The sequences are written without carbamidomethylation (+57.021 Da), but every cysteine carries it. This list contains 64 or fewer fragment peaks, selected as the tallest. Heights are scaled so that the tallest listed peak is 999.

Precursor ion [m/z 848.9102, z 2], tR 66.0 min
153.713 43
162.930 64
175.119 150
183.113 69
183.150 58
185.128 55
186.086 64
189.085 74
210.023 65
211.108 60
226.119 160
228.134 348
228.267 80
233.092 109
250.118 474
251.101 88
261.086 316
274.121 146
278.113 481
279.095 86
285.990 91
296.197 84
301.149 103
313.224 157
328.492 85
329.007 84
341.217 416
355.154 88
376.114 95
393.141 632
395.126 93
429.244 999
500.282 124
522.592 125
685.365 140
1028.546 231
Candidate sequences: {"NYDYILETGQAPQGK": "90%"}
Formula: C75H113N19O26
Error: -2.7 ppm
Neutral mass: 1695.806 Da
Peak labels:
153.713 43 none
162.930 64 none
175.119 150 none
183.113 69 none
183.150 58 none
185.128 55 none
186.086 64 int. GQ
189.085 74 none
210.023 65 none
211.108 60 none
226.119 160 int. PQ
228.134 348 none
228.267 80 none
233.092 109 none
250.118 474 a2
251.101 88 int. YD-CO
261.086 316 b2-NH3
274.121 146 none
278.113 481 b2
279.095 86 int. YD
285.990 91 none
296.197 84 none
301.149 103 none
313.224 157 none
328.492 85 none
329.007 84 none
341.217 416 none
355.154 88 none
376.114 95 b3-NH3
393.141 632 b3
395.126 93 none
429.244 999 y4
500.282 124 y5
522.592 125 none
685.365 140 y7
1028.546 231 y10

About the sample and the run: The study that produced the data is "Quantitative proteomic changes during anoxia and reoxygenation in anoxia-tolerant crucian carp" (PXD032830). Sample details: organism: Carassius carassius. Cleaved with trypsin. Acquisition was done on Q Exactive.